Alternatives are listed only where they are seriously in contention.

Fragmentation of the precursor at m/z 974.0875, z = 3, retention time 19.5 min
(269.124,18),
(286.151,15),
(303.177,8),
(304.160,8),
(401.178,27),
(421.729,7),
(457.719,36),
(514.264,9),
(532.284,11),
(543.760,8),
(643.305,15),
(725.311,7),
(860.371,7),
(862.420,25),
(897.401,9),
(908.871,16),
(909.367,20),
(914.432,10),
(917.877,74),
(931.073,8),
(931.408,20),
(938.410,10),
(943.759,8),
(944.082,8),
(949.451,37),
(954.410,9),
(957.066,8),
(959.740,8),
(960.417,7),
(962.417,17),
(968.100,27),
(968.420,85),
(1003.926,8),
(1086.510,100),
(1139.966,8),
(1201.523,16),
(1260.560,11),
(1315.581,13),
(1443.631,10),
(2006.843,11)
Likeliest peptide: ERDLERDSGC[+57.0215]C[+57.0215]VQNDHSGC[+57.0215]IQTQR
Confidence in the match: 99%
Other candidates: none found
Modified residues: carbamidomethylation on C10, carbamidomethylation on C11 and carbamidomethylation on C19
Formula: C111H182N42O45S3
Precursor error: +0.0 ppm
Share of listed intensity explained: 76%
Backbone bonds with an ion: 13 of 23
Source protein: Inactive rhomboid protein 2 (RHBDF2, Q6PJF5)
Position in protein: 490-513
Taxon: Homo sapiens
Order not shown by the fragments: R6-D7, S8-V12, N14-D15, G18-I20, Q21-T22, Q23-R24
Ion assignments: [(269.124, "b2-NH3"), (286.151, "b2"), (303.177, "y2"), (401.178, "b3"), (457.719, "b7^2+"), (514.264, "b4"), (532.284, "y4"), (543.760, "y9^2+"), (643.305, "b5"), (862.420, "y7"), (897.401, "b7-NH3"), (908.871, "b15-H2O^2+"), (909.367, "b15-NH3^2+"), (914.432, "b7"), (917.877, "b15^2+"), (931.073, "y23^3+"), (931.408, "y23^3+ M+1"), (949.451, "y8"), (968.420, "prec-NH3^3+"), (1086.510, "y9"), (1315.581, "y11"), (1443.631, "y12")]

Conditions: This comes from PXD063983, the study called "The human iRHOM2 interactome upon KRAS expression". The sample material stems from Homo sapiens. Experimental condition: material: cells (anti-HA immunoprecipitate); genotype: HA-iRhom2 wild type; treatment: GFP control; medium: DMEM high glucose with 10% FBS; extract: anti-HA pull-down, on-bead tryptic digest. Digest: trypsin. Run on Q Exactive, fragmented with HCD.